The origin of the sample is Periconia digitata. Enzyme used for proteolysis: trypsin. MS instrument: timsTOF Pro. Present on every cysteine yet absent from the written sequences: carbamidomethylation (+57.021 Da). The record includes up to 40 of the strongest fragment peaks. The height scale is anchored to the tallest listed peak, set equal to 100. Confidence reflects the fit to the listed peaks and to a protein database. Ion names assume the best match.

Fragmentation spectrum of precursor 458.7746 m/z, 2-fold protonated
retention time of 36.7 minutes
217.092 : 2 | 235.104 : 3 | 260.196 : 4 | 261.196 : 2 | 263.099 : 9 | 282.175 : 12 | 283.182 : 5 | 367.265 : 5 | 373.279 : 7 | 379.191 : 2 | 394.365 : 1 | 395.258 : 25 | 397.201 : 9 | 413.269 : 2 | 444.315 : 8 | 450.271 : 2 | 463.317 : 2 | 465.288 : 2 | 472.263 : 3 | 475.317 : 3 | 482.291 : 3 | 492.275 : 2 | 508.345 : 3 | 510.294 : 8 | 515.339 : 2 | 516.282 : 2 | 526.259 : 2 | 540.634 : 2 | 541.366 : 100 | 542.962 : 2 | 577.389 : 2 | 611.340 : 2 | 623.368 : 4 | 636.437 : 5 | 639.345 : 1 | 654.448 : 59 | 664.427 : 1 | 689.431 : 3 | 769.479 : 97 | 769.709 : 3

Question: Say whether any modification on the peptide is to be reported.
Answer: No, there is none to report.

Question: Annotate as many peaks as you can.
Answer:
y5: 541.366
y7: 769.479
y6: 654.448
b2: 263.099
y4: 444.315
y3: 373.279
y2: 260.196
a2: 235.104
b5-H2O: 526.259
precursor-NH3++: 450.271
b6-H2O: 639.345

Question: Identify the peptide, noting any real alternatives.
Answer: {"FDLPALLK": 0.99}